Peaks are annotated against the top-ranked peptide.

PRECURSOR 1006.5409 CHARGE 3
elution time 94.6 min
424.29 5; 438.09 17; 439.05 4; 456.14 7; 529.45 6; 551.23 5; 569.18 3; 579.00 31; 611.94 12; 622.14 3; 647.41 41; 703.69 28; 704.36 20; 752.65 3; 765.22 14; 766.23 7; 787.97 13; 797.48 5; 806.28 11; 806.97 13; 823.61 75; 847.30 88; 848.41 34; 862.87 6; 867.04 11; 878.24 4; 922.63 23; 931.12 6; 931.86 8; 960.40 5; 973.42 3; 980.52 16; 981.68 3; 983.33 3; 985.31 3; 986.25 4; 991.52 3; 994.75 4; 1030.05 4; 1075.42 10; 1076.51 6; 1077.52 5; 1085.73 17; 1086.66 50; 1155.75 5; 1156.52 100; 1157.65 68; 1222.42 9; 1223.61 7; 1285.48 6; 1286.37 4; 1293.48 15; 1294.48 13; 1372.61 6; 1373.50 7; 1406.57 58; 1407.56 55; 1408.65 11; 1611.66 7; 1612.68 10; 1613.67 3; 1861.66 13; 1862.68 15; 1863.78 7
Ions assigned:
847.30	y6
424.29	y6++
960.40	y7
1156.52	y9
579.00	y9++
1372.61	y11
1611.66	y14
806.28	y14++
862.87	y15++
1075.42	b9
1222.42	b10
611.94	b10++
1293.48	b11
647.41	b11++
1406.57	b12
703.69	b12++
787.97	b14++
823.61	b15++
867.04	b16++
1861.66	b17
931.86	b17++
1085.73	b20++
797.48	y14-H2O++
848.41	y6 13C
1076.51	b9 13C
1157.65	y9 13C
1223.61	b10 13C
1294.48	b11 13C
1407.56	b12 13C
1862.68	b17 13C
Possible identities:
* (tmt)-GSGSVDETLFALPAASEPVIPSSAEK(tmt)	high, 90%
Modifications: a TMT 6/10/11-plex tag on the N-terminus and a TMT 6/10/11-plex tag on K26; Chemical formula: C128[13C]8H219N29[15N]2O45; Monoisotopic mass: 3016.6010 Da; Protein: Reticulon-4 (Rtn4, Q99P72); Species: Mus musculus; Order not fixed by the main ion series: G1-L9, P13-A14, P18-V19, P21-K26

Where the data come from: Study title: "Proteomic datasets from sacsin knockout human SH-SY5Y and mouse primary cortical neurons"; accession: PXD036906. The sample derives from Mus musculus. The peptides come from proteins digested with trypsin. Fragmentation method: CID. Low-resolution MS/MS; allow 0.5 m/z on fragment masses.